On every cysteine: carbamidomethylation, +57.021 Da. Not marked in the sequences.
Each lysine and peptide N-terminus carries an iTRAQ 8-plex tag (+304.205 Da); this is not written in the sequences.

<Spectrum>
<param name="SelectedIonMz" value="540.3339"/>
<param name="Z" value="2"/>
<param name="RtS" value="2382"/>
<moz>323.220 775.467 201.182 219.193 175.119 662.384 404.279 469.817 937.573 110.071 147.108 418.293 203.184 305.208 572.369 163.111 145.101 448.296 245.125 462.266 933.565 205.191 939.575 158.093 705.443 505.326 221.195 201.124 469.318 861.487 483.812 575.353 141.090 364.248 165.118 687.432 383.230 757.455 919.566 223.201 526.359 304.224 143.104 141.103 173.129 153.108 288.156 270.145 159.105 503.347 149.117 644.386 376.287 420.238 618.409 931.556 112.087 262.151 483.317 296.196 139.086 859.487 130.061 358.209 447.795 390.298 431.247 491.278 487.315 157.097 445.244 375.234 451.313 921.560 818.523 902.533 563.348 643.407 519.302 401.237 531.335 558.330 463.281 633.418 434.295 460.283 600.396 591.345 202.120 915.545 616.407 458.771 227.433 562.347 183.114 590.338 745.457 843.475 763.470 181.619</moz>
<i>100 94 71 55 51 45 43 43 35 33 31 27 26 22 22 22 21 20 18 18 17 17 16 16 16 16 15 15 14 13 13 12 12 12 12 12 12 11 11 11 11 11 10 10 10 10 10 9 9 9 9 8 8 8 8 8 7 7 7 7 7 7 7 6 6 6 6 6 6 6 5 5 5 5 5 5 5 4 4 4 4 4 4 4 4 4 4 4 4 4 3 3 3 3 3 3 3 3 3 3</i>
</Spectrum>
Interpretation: LSLSLSR
Certainty: 0.90
Modifications: only the fixed ones
Formula: C40[13C]7H86N13[15N]O14
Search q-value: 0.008
Order not fixed by the main ion series: none
Marked peaks:
112.087 R-NH3 immonium
158.093 y1-NH3
175.119 y1
245.125 y2-NH3
262.151 y2
270.145 internal SLS-H2O
288.156 internal SLS
358.209 y3-NH3
375.234 y3
390.298 a1
401.237 internal SLSL
418.293 b1
445.244 y4-NH3
462.266 y4
487.315 b2-H2O
505.326 b2
531.335 prec-H2O²⁺
558.330 y5-NH3
575.353 y5
600.396 b3-H2O
618.409 b3
662.384 y6
687.432 b4-H2O
705.443 b4
818.523 b5

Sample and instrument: The sample was obtained from Capra hircus. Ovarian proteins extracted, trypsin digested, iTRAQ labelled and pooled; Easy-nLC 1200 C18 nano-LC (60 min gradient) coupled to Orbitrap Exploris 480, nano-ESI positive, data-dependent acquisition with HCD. Sample details: strain: Anhui white goat; material: ovary; itraq mix: prepubertal and pubertal ovaries. The proteins had been digested by trypsin.